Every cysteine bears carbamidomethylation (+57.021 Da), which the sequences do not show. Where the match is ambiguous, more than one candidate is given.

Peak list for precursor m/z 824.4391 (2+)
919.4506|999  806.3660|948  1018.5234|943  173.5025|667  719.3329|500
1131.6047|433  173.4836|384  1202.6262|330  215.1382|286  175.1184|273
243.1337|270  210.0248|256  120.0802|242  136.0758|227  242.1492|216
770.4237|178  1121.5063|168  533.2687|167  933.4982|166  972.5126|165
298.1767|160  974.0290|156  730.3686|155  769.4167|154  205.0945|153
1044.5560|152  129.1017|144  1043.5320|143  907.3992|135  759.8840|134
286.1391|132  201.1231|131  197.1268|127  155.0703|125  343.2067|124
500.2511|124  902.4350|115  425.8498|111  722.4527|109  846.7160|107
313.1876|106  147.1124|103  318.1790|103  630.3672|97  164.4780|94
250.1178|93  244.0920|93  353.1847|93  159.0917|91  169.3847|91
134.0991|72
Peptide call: GFLQALVLSGETQER (99%)
Calculated monoisotopic mass: 1646.8628 Da | Mass error: +0.5 ppm | Explained intensity: 51% | Cleavages seen: 10 of 14 | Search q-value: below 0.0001 | Protein: PH and SEC7 domain-containing protein 4 (Psd4, Q8BLR5) | Position in protein: 591-605 | Taxon: Mus musculus | Residues whose order the peaks leave open: G1-F2, G10-E11, T12-E14
Labelled peaks:
immonium F: 120.0802
y1: 175.1184
internal LS: 201.1231
b2: 205.0945
internal LQ: 242.1492
internal LQA: 313.1876
b3: 318.1790
b5-NH3: 500.2511
y4: 533.2687
b6: 630.3672
y6: 719.3329
y7: 806.3660
y8-NH3: 902.4350
y8: 919.4506
y9: 1018.5234
y10: 1131.6047
y11: 1202.6262

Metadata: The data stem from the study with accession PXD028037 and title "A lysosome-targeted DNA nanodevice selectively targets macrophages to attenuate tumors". Taxonomy: Mus musculus. The digestion used trypsin. Spectra were acquired by HCD fragmentation; the instrument was Orbitrap Fusion Lumos.